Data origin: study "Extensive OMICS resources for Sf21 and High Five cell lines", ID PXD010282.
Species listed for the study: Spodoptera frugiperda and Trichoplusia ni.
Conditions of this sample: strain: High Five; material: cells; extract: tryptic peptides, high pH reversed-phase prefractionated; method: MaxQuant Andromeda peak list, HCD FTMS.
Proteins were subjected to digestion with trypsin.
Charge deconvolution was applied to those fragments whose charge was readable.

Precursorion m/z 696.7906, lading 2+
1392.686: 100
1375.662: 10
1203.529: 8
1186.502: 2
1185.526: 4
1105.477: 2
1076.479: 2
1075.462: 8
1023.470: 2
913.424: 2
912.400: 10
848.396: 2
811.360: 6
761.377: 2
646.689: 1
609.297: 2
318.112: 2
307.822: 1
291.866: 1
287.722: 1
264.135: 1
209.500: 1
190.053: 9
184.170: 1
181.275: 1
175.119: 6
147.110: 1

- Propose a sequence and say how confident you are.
  (ac)-M(ox)QYTSDEAYAR
ID confidence: very high

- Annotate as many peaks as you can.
  y8 (912.400); b1 (190.053); y9 (1075.462); y10 (1203.529); y7 (811.360); y1 (175.119); y10-18 (1185.526); b2 (318.112); y5 (609.297); y10-17 (1186.502)

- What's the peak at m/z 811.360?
  At m/z 811.360: y7, corresponding to the last 7 residues (SDEAYAR), charge 1+.

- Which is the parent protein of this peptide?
  SFRICE_000399 (SFRICE_000399, A0A2H1WDV3, Spodoptera frugiperda), residues 6 to 16; number of other genes with the same peptide: 2.

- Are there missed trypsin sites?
  No site was missed.

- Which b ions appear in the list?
  b1 and b2.